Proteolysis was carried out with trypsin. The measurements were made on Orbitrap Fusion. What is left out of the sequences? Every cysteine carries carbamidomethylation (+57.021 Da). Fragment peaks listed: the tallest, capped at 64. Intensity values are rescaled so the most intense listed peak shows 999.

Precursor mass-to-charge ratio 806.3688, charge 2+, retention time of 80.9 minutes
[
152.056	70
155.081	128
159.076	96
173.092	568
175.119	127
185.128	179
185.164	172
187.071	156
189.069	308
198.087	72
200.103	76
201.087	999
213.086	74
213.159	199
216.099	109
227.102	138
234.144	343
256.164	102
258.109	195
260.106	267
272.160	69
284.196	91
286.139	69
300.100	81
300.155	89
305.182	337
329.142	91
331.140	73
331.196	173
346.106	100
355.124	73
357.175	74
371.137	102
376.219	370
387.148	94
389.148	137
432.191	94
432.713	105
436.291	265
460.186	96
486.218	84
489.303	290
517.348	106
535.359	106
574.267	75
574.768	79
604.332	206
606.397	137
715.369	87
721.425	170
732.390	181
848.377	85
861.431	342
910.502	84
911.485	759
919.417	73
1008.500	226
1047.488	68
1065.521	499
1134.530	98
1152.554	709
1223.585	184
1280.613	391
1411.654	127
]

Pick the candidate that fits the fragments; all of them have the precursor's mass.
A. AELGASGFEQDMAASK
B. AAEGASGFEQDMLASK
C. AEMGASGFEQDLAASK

C; AEMGASGFEQDLAASK. Matched b and y fragment ions: 5 for A, 3 for B and 16 for C.

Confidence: secure, 99%
Fragment annotation: 159.076 = internal AS, 173.092 = a2, 185.128 = internal LA, 189.069 = internal MG, 198.087 = internal GAS-H2O, 201.087 = b2, 216.099 = internal GAS, 234.144 = y2, 256.164 = internal LAA, 258.109 = internal EQ, 260.106 = internal MGA, 300.155 = internal DLA, 305.182 = y3, 357.175 = internal QDL, 371.137 = b4-H2O, 376.219 = y4, 389.148 = b4, 432.191 = a5, 460.186 = b5, 486.218 = internal EQDL, 489.303 = y5, 604.332 = y6, 715.369 = y7-NH3, 732.390 = y7, 861.431 = y8, 1008.500 = y9, 1065.521 = y10, 1152.554 = y11, 1223.585 = y12, 1280.613 = y13, 1411.654 = y14